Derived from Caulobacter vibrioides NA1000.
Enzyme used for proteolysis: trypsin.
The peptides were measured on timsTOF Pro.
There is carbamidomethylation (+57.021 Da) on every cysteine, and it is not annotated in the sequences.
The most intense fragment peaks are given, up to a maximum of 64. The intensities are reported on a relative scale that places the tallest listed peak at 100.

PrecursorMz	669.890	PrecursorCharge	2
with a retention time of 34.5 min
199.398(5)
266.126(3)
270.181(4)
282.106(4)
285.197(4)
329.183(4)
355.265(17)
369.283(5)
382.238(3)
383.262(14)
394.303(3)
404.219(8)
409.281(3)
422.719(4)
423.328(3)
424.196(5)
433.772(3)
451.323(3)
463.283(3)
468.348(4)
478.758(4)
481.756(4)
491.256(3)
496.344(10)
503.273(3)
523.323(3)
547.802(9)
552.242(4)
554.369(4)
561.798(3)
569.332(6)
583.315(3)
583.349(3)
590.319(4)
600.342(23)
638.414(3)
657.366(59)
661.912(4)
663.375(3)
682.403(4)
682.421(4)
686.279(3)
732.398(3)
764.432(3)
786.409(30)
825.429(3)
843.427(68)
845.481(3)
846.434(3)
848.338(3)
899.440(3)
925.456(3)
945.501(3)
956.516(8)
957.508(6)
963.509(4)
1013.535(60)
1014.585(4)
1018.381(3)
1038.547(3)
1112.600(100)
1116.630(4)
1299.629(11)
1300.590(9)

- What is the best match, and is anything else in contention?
  ILVGLGEGPVTQR
Estimated probability: 99%
Close rivals: -

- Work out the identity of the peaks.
  270.181 is internal-LVG, 329.183 is y6 2+, 383.262 is b4, 404.219 is y3, 468.348 is a5, 478.758 is y9 2+, 496.344 is b5, 547.802 is y11-H2O 2+, 583.315 is y5-NH3, 600.342 is y5, 657.366 is y6, 682.421 is b7, 786.409 is y7, 825.429 is y8-H2O, 843.427 is y8, 956.516 is y9, 1013.535 is y10, 1112.600 is y11

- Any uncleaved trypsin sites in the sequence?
  No site was missed.

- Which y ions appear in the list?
  y3, y5, y6, y7, y8, y9, y10 and y11.